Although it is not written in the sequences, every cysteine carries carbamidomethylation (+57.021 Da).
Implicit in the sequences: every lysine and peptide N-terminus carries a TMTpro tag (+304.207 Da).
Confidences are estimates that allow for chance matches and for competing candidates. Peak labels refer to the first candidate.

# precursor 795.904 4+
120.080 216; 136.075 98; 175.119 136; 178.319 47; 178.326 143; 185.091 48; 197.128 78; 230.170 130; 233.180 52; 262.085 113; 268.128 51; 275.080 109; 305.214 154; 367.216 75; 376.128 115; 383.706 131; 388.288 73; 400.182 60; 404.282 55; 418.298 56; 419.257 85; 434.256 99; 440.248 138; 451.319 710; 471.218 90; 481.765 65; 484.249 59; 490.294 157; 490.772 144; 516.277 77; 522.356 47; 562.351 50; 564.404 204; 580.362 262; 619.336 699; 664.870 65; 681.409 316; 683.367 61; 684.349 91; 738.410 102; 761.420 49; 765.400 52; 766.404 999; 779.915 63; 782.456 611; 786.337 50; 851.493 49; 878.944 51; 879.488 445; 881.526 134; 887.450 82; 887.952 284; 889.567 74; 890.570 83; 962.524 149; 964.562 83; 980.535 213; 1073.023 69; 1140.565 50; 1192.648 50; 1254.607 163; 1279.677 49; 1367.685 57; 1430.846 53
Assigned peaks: 120.080 is immonium F | 262.085 is int TC | 275.080 is int CN | 305.214 is tag ion | 376.128 is int TCN | 400.182 is int PTSN | 419.257 is b1 | 451.319 is y1 | 471.218 is int PTSNA | 490.294 is b2 | 562.351 is y2-H2O | 580.362 is y2 | 619.336 is b3 | 681.409 is y3 | 738.410 is a4 | 766.404 is b4 | 782.456 is y4 | 851.493 is a5 | 879.488 is b5 | 881.526 is y5 | 962.524 is b6-H2O | 964.562 is y6-CH4SO | 980.535 is b6 | 1140.565 is b7 | 1192.648 is y8-CH4SO | 1254.607 is b8 | 1279.677 is y9-CH4SO | 1367.685 is b9
Best candidate: NAEFLTCNIPTSNASNNM[Oxidation]VTTEK
Estimated confidence: 90%
Alternative assignments: none in contention
PTMs: oxidation on M18 | Molecular formula: C121[13C]14H220N32[15N]4O47S2 | Share of listed intensity explained: 67% | Cleavages seen: 14 of 22 | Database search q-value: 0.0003 | Observed mass: 3179.587 Da | Order not fixed by the main ion series: P10-M18

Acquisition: The biological source of the sample is Homo sapiens. The study tests whether the multi-kinase inhibitor Regorafenib acts through DHODH inhibition in neuroblastoma. Proteomes of SK-N-BE(2)C cells treated with Regorafenib or DMSO were compared with DHODH shRNA knockdown and LacZ control cells, three biological replicates each. All samples were multiplexed in one TMTpro 18-plex set and fractionated. Sample conditions: strain: SK-N-BE(2)C; material: cells; medium: DMEM with 10% fetal bovine serum; mixed conditions: Regorafenib vs DMSO vehicle, DHODH shRNA knockdown vs LacZ control; fraction: fraction 7. Proteolytic enzyme: trypsin. Fragment spectra were generated by HCD and measured on Orbitrap Fusion Lumos.